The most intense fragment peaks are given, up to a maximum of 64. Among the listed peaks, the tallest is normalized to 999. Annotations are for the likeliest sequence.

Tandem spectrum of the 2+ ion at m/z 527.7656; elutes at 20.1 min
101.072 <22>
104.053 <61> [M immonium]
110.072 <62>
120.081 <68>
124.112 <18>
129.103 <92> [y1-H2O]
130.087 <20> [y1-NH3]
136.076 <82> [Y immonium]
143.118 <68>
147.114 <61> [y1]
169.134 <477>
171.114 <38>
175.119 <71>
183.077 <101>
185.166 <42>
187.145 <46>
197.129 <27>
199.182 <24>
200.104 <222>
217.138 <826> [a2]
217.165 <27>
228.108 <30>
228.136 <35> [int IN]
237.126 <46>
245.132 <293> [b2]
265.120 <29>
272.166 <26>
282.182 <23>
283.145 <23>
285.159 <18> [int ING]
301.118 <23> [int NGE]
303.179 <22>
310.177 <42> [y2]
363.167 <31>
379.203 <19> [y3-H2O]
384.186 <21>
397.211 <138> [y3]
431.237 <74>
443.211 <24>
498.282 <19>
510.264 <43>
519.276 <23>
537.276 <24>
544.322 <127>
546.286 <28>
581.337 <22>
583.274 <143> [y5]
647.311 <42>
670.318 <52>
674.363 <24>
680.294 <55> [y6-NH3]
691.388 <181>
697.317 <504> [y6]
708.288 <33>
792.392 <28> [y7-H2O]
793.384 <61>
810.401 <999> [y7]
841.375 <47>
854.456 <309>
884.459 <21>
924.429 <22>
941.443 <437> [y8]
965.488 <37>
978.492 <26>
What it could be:
1. IMINGESYK (confidence 99%)
Modified residues: none
Chemical formula: C46H75N11O15S
Precursor error: +0.2 ppm
Matched intensity: 58%
Bonds covered: 7 of 8
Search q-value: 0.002
Peptide ends: one end was not made by the enzyme

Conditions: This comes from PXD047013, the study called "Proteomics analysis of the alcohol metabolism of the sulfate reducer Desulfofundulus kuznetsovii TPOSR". The biological material was derived from Desulfofundulus sp. TPOSR. Experimental condition: strain: TPOSR (DSM 110707); genome: GCF_011393055.1; material: cells; treatment: lactate (20 mM) as electron donor; time: mid-exponential phase. Digested with trypsin. Mass spectrometer: Orbitrap Exploris 480. Fragmentation method: HCD.